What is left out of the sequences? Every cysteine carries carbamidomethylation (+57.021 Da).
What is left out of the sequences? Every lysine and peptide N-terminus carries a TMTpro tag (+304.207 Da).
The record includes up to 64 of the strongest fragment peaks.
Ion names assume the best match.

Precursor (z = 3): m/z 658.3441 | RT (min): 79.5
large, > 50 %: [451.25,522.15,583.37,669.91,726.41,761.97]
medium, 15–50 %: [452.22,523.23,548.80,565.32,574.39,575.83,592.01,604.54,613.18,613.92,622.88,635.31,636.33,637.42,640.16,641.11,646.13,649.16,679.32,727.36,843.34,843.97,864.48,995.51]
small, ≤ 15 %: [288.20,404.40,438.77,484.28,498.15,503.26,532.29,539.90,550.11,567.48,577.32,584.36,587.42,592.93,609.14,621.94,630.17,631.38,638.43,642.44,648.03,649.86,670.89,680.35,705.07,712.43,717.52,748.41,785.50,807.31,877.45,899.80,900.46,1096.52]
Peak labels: 288.20 [y2+ +LR], 451.25 [y3+ +Y], 522.15 [y4+ +A], 635.31 [y5+ +I], 748.41 [y6+ +L], 877.45 [y7+ +E], 648.03 [y10++ +QCE], 532.29 [b3+ +GGL], 679.32 [b4+ +M[Oxidation]], 807.31 [b5+ +Q], 1096.52 [b7+ +CE], 548.80 [b7++], 613.18 [b8++ +E], 669.91 [b9++ +L], 726.41 [b10++ +I], 761.97 [b11++ +A], 843.34 [b12++ +Y], 899.80 [b13++ +L], 452.22 [y3+ iso1], 523.23 [y4+ iso1], 680.35 [b4+ iso1]
Plausible peptides:
1) GGLM[Oxidation]QCEELIAYLR (confidence 0.99)
PTMs: oxidation on M4
Molecular formula: C79[13C]7H142N20[15N]2O26S2
Calculated mass: 1972.0083 Da
Cleavages seen: 10 of 13
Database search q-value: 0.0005
Protein match: Integrin alpha-V (ITGAV, P06756)
Residues: 560-573
Organism: Homo sapiens
Order not fixed by the main ion series: G1-L3, C6-E7

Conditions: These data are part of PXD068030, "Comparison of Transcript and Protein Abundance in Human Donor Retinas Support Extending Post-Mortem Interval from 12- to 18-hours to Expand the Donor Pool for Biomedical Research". In terms of species, the sample is from Homo sapiens. Digestion of the proteins employed trypsin. The fragmentation method was CID, and the measurements were made on Orbitrap Eclipse. Fragment m/z values are accurate only to about 0.5.